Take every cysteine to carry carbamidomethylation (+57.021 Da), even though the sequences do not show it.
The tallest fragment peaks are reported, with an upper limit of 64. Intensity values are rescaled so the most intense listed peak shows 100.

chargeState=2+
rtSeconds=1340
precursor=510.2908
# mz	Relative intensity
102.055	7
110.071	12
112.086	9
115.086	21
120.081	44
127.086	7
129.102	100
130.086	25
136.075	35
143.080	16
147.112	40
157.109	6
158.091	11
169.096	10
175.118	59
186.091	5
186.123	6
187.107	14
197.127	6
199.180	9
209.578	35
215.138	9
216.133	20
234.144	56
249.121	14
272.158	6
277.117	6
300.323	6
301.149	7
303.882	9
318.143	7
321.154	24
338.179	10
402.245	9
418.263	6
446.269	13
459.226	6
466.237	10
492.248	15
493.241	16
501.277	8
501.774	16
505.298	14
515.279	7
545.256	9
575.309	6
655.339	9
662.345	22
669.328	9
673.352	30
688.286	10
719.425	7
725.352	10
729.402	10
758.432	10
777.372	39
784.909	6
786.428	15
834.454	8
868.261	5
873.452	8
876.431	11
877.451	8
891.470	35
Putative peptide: KGDTLSAISK - 99%
Calculated monoisotopic mass: 1018.5659 Da | Precursor error: +1.1 ppm | Backbone bonds with an ion: 8 of 9 | Measured neutral mass: 1018.567 Da | Residues the ladder does not order: T4-L5
Fragment assignments: y1-18 = 129.102 | y1-17 = 130.086 | y1 = 147.112 | b2-17 = 169.096 | b2 = 186.123 | y2-18 = 216.133 | y2 = 234.144 | internal LSA = 272.158 | b3 = 301.149 | y4 = 418.263 | precursor-18^2 = 501.277 | precursor-17^2 = 501.774 | y5 = 505.298 | b5 = 515.279 | b7-18 = 655.339 | b7 = 673.352 | y7 = 719.425 | a8 = 758.432 | b8 = 786.428 | y8 = 834.454 | y9 = 891.470

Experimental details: Protein digestion was performed with trypsin. Acquisition instrument: Q Exactive HF-X.